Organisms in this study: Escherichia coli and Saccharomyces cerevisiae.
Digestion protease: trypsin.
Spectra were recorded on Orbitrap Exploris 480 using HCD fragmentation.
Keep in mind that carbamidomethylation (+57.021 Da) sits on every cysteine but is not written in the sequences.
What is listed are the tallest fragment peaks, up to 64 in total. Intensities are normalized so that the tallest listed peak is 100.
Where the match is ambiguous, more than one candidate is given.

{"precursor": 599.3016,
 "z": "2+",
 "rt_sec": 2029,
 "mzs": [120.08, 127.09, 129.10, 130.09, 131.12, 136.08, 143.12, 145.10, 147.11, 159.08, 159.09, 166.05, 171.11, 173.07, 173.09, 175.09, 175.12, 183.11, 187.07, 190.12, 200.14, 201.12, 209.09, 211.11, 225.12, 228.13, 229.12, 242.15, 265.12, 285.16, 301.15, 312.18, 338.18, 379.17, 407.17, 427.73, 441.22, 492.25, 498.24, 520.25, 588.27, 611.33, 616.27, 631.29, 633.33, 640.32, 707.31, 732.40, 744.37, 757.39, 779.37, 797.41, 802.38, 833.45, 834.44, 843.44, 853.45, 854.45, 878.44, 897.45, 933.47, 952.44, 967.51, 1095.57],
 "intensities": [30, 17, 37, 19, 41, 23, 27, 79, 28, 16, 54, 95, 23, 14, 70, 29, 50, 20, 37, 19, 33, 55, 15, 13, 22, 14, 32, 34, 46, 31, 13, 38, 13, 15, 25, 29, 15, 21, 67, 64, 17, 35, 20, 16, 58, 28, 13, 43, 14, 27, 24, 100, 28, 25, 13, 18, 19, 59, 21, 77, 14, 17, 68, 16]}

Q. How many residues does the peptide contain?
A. It has 11 residues.

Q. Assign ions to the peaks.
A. a2 = 145.10 | y1 = 166.05 | b2 = 173.09 | y2-CH4SO = 201.12 | y2 = 265.12 | b3 = 301.15 | int. PGDH = 407.17 | int. PGDHI = 520.25 | int. PGDHIL = 633.33 | b7 = 707.31 | b8-H2O = 802.38 | y8-CH4SO = 833.45 | y8 = 897.45 | b9 = 933.47

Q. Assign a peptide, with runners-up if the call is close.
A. TAQPGDHILVM(+15.99) [very high, 99%]

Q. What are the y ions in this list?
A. y1, y2 and y8.